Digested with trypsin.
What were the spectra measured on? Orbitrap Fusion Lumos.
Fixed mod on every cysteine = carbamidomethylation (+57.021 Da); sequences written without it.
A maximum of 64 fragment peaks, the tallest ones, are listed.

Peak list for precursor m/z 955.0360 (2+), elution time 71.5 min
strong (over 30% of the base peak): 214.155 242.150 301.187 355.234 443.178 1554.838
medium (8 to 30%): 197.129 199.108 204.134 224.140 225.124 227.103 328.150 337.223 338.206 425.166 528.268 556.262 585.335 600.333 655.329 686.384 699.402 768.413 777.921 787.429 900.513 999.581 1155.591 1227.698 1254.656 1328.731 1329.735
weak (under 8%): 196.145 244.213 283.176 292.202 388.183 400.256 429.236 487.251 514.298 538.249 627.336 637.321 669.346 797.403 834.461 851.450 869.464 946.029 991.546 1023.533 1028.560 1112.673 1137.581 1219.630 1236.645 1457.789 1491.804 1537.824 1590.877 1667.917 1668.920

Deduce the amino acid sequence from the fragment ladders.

A neutral mass of 1908.057 Da follows from the precursor at m/z 955.0360 with charge 2+.

From a start of water plus a proton (19.018), the y ions read from the C-terminal end:
y2 204.134: +185.116 = possibly G + K
y3 301.187: +97.053 = P
y4 400.256: +99.069 = V
y5 514.298: +114.042 = N
y6 585.335: +71.037 = A
y7 686.384: +101.049 = T
y8 787.429: +101.045 = T
y9 900.513: +113.084 = L/I
y10 999.581: +99.068 = V
y11 1112.673: +113.092 = L/I
y12 1227.698: +115.025 = D
y13 1328.731: +101.033 = T
y14 1457.789: +129.058 = E
y15 1554.838: +97.049 = P
y16 1667.917: +113.079 = L/I
Gap between the last y ion and the whole peptide (MH+): 241.15 = possibly L/I + Q

b ladder from the N-terminus, baseline proton = 1.007:
b2 242.150: +241.143 = possibly L/I + Q
b3 355.234: +113.084 = L/I
b? 797.403: +442.169 = residues not identified by this step

These steps get as far as <241.143>LPETDLVLTTANVP<185.116>, leaving the gaps open. Mass does not tell L from I, so L stands for either.

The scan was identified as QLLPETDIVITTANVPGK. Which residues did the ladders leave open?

241.143 = QL (calculated 241.143)
185.116 = GK (calculated 185.116)
Total: 1908.057 Da calculated, 1908.057 Da from the precursor.

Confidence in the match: 0.99
Labelled peaks: 197.13 VP internal, 199.11 PE-CO internal, 204.13 y2, 214.16 a2, 224.14 b2-H2O, 225.12 b2-NH3, 227.10 PE internal, 242.15 b2, 283.18 y3-H2O, 301.19 y3, 328.15 PET internal, 337.22 b3-H2O, 338.21 b3-NH3, 355.23 b3, 388.18 TTAN internal, 400.26 y4, 429.24 TDIV internal, 443.18 PETD internal, 514.30 y5, 556.26 PETDI internal, 585.34 y6, 655.33 PETDIV internal, 686.38 y7, 777.92 y15++, 787.43 y8, 797.40 b7, 834.46 y16++, 900.51 y9, 946.03 parent-H2O++, 991.55 b9-H2O, 999.58 y10, 1112.67 y11, 1227.70 y12, 1328.73 y13, 1329.74 y13 M+1, 1457.79 y14, 1491.80 b14-H2O, 1537.82 y15-NH3, 1554.84 y15, 1590.88 b15-H2O, 1667.92 y16, 1668.92 y16 M+1